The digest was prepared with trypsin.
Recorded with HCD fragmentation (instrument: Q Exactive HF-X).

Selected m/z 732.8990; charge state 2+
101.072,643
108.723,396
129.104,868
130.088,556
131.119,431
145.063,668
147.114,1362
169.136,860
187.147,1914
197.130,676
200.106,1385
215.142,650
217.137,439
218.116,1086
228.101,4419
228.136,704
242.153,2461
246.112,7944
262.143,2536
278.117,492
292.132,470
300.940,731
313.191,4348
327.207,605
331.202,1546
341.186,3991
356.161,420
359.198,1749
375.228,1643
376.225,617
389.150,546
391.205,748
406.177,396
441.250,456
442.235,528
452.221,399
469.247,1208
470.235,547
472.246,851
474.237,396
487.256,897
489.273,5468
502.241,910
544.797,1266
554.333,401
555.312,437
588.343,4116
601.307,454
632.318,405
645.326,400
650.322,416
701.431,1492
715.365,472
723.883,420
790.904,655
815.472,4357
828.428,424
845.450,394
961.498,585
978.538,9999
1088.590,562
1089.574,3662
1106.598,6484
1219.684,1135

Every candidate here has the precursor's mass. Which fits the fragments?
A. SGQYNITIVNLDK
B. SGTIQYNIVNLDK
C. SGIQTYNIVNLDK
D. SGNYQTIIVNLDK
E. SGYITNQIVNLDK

B, i.e. SGTIQYNIVNLDK. Counting the matched b and y ions gives 7 for A, 15 for B, 11 for C, 7 for D and 7 for E.

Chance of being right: 0.99
Interpreted peaks:
101.072  Imm-Q
129.104  y1-H2O+
130.088  y1-NH3+
145.063  b2+
147.114  y1+
187.147  internal-TI-CO
197.130  internal-TI-H2O
215.142  internal-TI
218.116  a3+
228.101  b3-H2O+
228.136  internal-NI
242.153  internal-IQ
246.112  b3+
262.143  y2+
278.117  internal-YN
292.132  internal-QY
327.207  internal-NIV
331.202  a4+
341.186  b4-H2O+
359.198  b4+
375.228  y3+
391.205  internal-YNI
406.177  internal-QYN
441.250  internal-NIVN
442.235  internal-VNLD
469.247  b5-H2O+
470.235  b5-NH3+
472.246  y4-NH3+
487.256  b5+
489.273  y4+
544.797  y9-H2O++
588.343  y5+
632.318  b6-H2O+
650.322  b6+
701.431  y6+
815.472  y7+
978.538  y8+
1088.590  y9-H2O+
1089.574  y9-NH3+
1106.598  y9+
1219.684  y10+